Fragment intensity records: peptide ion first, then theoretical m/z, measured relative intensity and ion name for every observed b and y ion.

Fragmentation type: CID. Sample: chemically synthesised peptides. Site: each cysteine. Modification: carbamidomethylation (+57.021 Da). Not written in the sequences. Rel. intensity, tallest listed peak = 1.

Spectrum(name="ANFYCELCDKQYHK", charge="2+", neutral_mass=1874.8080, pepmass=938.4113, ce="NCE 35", ms2={284.172: (0.12, "y_2+"), 333.156: (0.19, "b_3+"), 447.235: (0.17, "y_3+"), 496.219: (0.10, "b_4+"), 546.269: (0.02, "y_8++"), 575.294: (0.33, "y_4+"), 651.268: (0.04, "b_10++"), 656.250: (0.06, "b_5+"), 690.805: (0.22, "y_10++"), 703.389: (0.98, "y_5+"), 715.297: (0.06, "b_11++"), 772.337: (0.56, "y_11++"), 785.292: (0.10, "b_6+"), 796.829: (0.03, "b_12++"), 818.416: (0.33, "y_6+"), 845.871: (0.59, "y_12++"), 865.359: (1.00, "b_13++"), 898.376: (0.22, "b_7+"), 902.893: (0.24, "y_13++"), 978.446: (0.66, "y_7+"), 1058.407: (0.10, "b_8+"), 1091.530: (0.61, "y_8+"), 1173.434: (0.42, "b_9+"), 1220.573: (0.42, "y_9+"), 1301.529: (0.12, "b_10+"), 1380.604: (0.50, "y_10+"), 1429.588: (0.35, "b_11+"), 1543.667: (0.16, "y_11+"), 1592.651: (0.54, "b_12+"), 1690.735: (0.03, "y_12+"), 1729.710: (0.08, "b_13+")})

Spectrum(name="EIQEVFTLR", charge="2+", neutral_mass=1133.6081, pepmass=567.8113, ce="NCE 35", ms2={175.119: (0.04, "y_1+"), 243.134: (0.03, "b_2+"), 288.203: (0.09, "y_2+"), 318.197: (0.01, "y_5++"), 371.193: (0.03, "b_3+"), 389.251: (0.38, "y_3+"), 446.748: (0.19, "y_7++"), 500.235: (0.03, "b_4+"), 503.290: (0.01, "y_8++"), 536.319: (1.00, "y_4+"), 599.304: (0.11, "b_5+"), 635.388: (0.23, "y_5+"), 746.372: (0.05, "b_6+"), 764.430: (0.25, "y_6+"), 847.420: (0.02, "b_7+"), 892.489: (0.15, "y_7+"), 960.504: (0.01, "b_8+")})

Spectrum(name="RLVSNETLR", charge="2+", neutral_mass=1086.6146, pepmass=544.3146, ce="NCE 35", ms2={175.119: (0.37, "y_1+"), 259.650: (0.01, "y_4++"), 270.192: (0.05, "b_2+"), 285.672: (0.02, "b_5++"), 288.203: (0.08, "y_2+"), 316.672: (0.01, "y_5++"), 360.188: (0.07, "y_6++"), 369.261: (0.22, "b_3+"), 389.251: (0.75, "y_3+"), 400.717: (0.04, "b_7++"), 456.293: (0.08, "b_4+"), 457.259: (0.04, "b_8++"), 466.264: (0.01, "y_8++"), 518.293: (0.24, "y_4+"), 570.336: (0.17, "b_5+"), 632.336: (0.07, "y_5+"), 699.378: (1.00, "b_6+"), 719.368: (0.32, "y_6+"), 800.426: (0.55, "b_7+"), 818.437: (0.55, "y_7+"), 913.510: (0.72, "b_8+"), 931.521: (0.71, "y_8+")})

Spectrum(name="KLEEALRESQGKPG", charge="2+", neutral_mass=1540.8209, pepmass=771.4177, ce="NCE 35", ms2={242.186: (0.01, "b_2+"), 301.187: (0.01, "y_3+"), 358.208: (0.01, "y_4+"), 371.229: (0.01, "b_3+"), 420.751: (0.01, "b_7++"), 485.272: (0.01, "b_8++"), 486.267: (0.01, "y_5+"), 500.271: (0.01, "b_4+"), 528.788: (0.01, "b_9++"), 571.309: (0.01, "b_5+"), 573.299: (0.01, "y_6+"), 586.307: (0.01, "y_11++"), 592.817: (0.05, "b_10++"), 621.328: (0.05, "b_11++"), 650.828: (0.02, "y_12++"), 684.393: (0.03, "b_6+"), 685.375: (1.00, "b_12++"), 702.342: (0.01, "y_7+"), 707.370: (0.03, "y_13++"), 733.902: (0.04, "b_13++"), 840.494: (0.02, "b_7+"), 858.443: (0.01, "y_8+"), 969.536: (0.03, "b_8+"), 971.527: (0.01, "y_9+"), 1042.564: (0.02, "y_10+"), 1056.568: (0.02, "b_9+"), 1171.607: (0.01, "y_11+"), 1184.627: (0.03, "b_10+"), 1241.648: (0.05, "b_11+"), 1300.649: (0.01, "y_12+"), 1369.743: (0.04, "b_12+"), 1413.733: (0.01, "y_13+")})

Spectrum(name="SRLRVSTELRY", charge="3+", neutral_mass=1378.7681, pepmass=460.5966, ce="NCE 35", ms2={169.595: (0.01, "y_2++"), 182.081: (0.10, "y_1+"), 226.137: (0.01, "y_3++"), 244.140: (0.07, "b_2+"), 257.166: (0.16, "b_4++"), 306.701: (0.02, "b_5++"), 338.182: (0.04, "y_2+"), 341.182: (0.07, "y_5++"), 350.217: (0.06, "b_6++"), 384.698: (0.01, "y_6++"), 400.741: (0.79, "b_7++"), 434.232: (0.05, "y_7++"), 451.266: (1.00, "y_3+"), 465.262: (0.44, "b_8++"), 512.283: (0.08, "y_8++"), 513.326: (0.07, "b_4+"), 521.804: (0.24, "b_9++"), 568.825: (0.53, "y_9++"), 580.309: (0.16, "y_4+"), 612.394: (0.01, "b_5+"), 681.357: (0.16, "y_5+"), 699.426: (0.01, "b_6+"), 768.389: (0.09, "y_6+"), 800.474: (0.01, "b_7+"), 867.457: (0.05, "y_7+")})

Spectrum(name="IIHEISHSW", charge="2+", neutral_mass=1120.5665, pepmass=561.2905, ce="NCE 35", ms2={205.097: (0.06, "y_1+"), 227.175: (0.04, "b_2+"), 247.142: (0.01, "b_4++"), 292.129: (0.13, "y_2+"), 315.156: (0.01, "y_5++"), 347.200: (0.01, "b_6++"), 364.234: (0.13, "b_3+"), 415.730: (0.05, "b_7++"), 429.188: (0.04, "y_3+"), 448.206: (1.00, "y_7++"), 459.246: (0.21, "b_8++"), 493.277: (0.10, "b_4+"), 504.749: (0.12, "y_8++"), 516.220: (0.09, "y_4+"), 606.361: (0.07, "b_5+"), 629.304: (0.09, "y_5+"), 693.393: (0.05, "b_6+"), 758.347: (0.17, "y_6+"), 830.452: (0.07, "b_7+"), 895.406: (0.19, "y_7+"), 917.484: (0.06, "b_8+"), 1008.490: (0.01, "y_8+")})

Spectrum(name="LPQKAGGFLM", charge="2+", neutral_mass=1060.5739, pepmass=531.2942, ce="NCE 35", ms2={150.058: (0.01, "y_1+"), 211.144: (0.03, "b_2+"), 263.142: (0.04, "y_2+"), 298.182: (0.01, "b_6++"), 339.203: (0.02, "b_3+"), 362.197: (0.01, "y_7++"), 400.227: (0.04, "b_8++"), 410.211: (0.01, "y_3+"), 426.226: (0.03, "y_8++"), 456.769: (0.20, "b_9++"), 467.232: (0.05, "y_4+"), 467.298: (0.05, "b_4+"), 474.752: (1.00, "y_9++"), 524.254: (0.01, "y_5+"), 538.335: (0.01, "b_5+"), 595.291: (0.03, "y_6+"), 595.356: (0.03, "b_6+"), 652.378: (0.02, "b_7+"), 723.386: (0.06, "y_7+"), 799.446: (0.10, "b_8+"), 851.444: (0.10, "y_8+"), 912.530: (0.10, "b_9+"), 948.497: (0.02, "y_9+")})

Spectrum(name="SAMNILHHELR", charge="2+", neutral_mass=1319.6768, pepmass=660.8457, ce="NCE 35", ms2={288.203: (0.56, "y_2+"), 290.117: (0.04, "b_3+"), 346.185: (0.03, "y_5++"), 384.197: (0.06, "b_7++"), 404.160: (0.16, "b_4+"), 417.246: (0.23, "y_3+"), 459.269: (0.10, "y_7++"), 516.291: (0.15, "y_8++"), 517.244: (0.44, "b_5+"), 517.248: (0.44, "b_9++"), 554.305: (0.83, "y_4+"), 573.790: (0.05, "b_10++"), 581.811: (0.55, "y_9++"), 617.330: (0.54, "y_10++"), 691.363: (1.00, "y_5+"), 767.387: (0.32, "b_7+"), 804.448: (0.98, "y_6+"), 904.446: (0.16, "b_8+"), 917.532: (0.20, "y_7+"), 1031.574: (0.14, "y_8+"), 1033.488: (0.48, "b_9+"), 1146.572: (0.14, "b_10+"), 1162.615: (0.04, "y_9+"), 1233.652: (0.01, "y_10+")})

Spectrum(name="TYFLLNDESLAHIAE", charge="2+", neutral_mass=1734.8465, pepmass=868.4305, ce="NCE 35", ms2={265.118: (0.07, "b_2+"), 332.182: (0.04, "y_3+"), 370.701: (0.01, "y_7++"), 412.187: (0.25, "b_3+"), 435.222: (0.03, "y_8++"), 469.241: (0.26, "y_4+"), 525.271: (0.19, "b_4+"), 540.278: (0.19, "y_5+"), 606.299: (0.04, "y_11++"), 638.355: (0.19, "b_5+"), 653.362: (0.23, "y_6+"), 662.841: (0.06, "y_12++"), 702.843: (0.40, "b_12++"), 736.375: (0.29, "y_13++"), 740.394: (0.33, "y_7+"), 752.398: (0.10, "b_6+"), 759.385: (0.38, "b_13++"), 794.904: (1.00, "b_14++"), 817.907: (0.03, "y_14++"), 869.436: (0.01, "y_8+"), 984.463: (0.31, "y_9+"), 996.467: (0.11, "b_8+"), 1083.499: (0.11, "b_9+"), 1098.506: (0.91, "y_10+"), 1196.583: (0.07, "b_10+"), 1211.590: (0.53, "y_11+"), 1267.620: (0.17, "b_11+"), 1324.674: (0.26, "y_12+"), 1404.679: (0.17, "b_12+"), 1471.743: (0.13, "y_13+"), 1517.763: (0.12, "b_13+"), 1588.801: (0.03, "b_14+")})